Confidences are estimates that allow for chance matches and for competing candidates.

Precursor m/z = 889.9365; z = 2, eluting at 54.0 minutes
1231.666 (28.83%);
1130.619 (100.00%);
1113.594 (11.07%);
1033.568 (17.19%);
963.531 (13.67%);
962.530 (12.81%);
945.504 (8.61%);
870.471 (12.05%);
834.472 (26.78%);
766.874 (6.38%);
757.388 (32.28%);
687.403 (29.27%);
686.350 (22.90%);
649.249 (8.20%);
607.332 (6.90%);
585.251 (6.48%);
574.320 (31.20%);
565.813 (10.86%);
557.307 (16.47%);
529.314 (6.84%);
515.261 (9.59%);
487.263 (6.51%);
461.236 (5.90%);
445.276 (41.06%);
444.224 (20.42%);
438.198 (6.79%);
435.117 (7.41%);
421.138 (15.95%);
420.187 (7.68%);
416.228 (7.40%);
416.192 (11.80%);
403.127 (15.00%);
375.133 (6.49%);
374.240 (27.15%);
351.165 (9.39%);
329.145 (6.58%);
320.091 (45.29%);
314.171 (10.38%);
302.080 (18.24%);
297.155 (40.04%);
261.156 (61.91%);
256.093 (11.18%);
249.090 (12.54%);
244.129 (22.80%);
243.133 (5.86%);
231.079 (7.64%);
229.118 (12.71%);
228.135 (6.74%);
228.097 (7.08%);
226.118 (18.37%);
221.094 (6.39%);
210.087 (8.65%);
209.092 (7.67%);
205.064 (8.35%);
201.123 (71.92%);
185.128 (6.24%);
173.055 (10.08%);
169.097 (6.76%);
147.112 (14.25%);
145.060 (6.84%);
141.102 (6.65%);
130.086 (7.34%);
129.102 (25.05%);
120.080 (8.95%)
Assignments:
m/z 147.112: y1 +K
m/z 261.156: y2 +N
m/z 374.240: y3 +L
m/z 445.276: y4 +A
m/z 574.320: y5 +E
m/z 687.403: y6 +L
m/z 834.472: y7 +F
m/z 962.530: y8 +Q
m/z 1033.568: y9 +A
m/z 1130.619: y10 +P
m/z 565.813: y10^2
m/z 1231.666: y11 +T
m/z 229.118: b2 +DL
m/z 649.249: b6
m/z 129.102: y1-18
m/z 130.086: y1-17
m/z 244.129: y2-17
m/z 945.504: y8-17
m/z 1113.594: y10-17
m/z 607.332: y11-18^2
m/z 766.874: y14-18^2
m/z 585.251: b6-64
m/z 201.123: a2
m/z 141.102: int PA-28
m/z 145.060: int N[+0.9840]G-28
m/z 169.097: int PA
m/z 173.055: int N[+0.9840]G
m/z 185.128: int AL
m/z 205.064: int GM[+15.9949]
m/z 221.094: int M[+15.9949]T-28
m/z 228.135: int LN
m/z 231.079: int M[+15.9949]T-18
m/z 243.133: int LE
m/z 249.090: int M[+15.9949]T
m/z 297.155: int PAQ
m/z 314.171: int LEA
m/z 320.091: int N[+0.9840]GM[+15.9949]
m/z 421.138: int N[+0.9840]GM[+15.9949]T
m/z 444.224: int PAQF
m/z 461.236: int FLEA
m/z 557.307: int PAQFL
m/z 686.350: int PAQFLE
m/z 120.080: immonium F
m/z 963.531: y8 13C
Proposed peptides:
- DLN[+0.9840]GM[+15.9949]TPAQFLEALNK - very high
Molecular formula: C77H123N19O27S | Precursor mass error: +1.6 ppm | Intensity explained: 80% | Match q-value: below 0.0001 | Neutral mass: 1777.858 Da | Residues whose order the peaks leave open: D1-L2, N3-M5

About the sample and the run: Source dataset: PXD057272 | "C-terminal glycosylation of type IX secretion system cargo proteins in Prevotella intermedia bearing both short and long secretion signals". The material is from Prevotella intermedia ATCC 25611 = DSM 20706. The protease used was trypsin. The data come from Orbitrap Fusion Lumos.